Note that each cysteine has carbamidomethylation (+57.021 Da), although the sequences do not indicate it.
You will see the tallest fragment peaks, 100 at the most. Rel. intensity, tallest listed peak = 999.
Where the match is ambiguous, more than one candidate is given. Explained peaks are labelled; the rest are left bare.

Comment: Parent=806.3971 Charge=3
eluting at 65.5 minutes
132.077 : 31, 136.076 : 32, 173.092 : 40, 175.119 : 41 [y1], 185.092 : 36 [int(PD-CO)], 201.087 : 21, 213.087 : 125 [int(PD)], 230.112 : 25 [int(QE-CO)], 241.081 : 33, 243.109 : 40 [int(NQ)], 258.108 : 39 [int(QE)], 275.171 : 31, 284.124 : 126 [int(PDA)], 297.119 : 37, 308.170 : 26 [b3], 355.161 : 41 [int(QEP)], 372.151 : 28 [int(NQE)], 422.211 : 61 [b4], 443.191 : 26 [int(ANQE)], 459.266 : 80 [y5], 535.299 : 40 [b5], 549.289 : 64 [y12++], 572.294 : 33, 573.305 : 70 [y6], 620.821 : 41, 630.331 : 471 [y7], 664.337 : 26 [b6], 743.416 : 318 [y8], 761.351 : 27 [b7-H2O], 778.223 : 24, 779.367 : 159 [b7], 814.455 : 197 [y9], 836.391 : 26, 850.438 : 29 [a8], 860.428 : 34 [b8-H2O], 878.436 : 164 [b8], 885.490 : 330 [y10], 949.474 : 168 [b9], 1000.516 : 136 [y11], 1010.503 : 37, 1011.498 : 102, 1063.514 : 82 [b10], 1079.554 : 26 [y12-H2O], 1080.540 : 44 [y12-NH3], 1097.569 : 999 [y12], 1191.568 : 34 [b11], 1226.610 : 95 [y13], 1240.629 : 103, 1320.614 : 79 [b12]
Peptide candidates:
* LGHNLEDVANQEPDAALGNGGLGR: 0.99
Molecular formula: C100H161N33O37 | Error: -1.5 ppm | Intensity explained: 88% | Protein match: Alpha-1,4 glucan phosphorylase (KK1_020666, A0A151UAS4) | Residues: 172-195 | Taxon: Cajanus cajan | Order taken from the database: L1-H3, G20-G23

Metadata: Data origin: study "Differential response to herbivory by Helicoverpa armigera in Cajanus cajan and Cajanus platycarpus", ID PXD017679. The origin of the sample is Cajanus cajan. For digestion, trypsin was used. The peptides were measured on Q Exactive HF.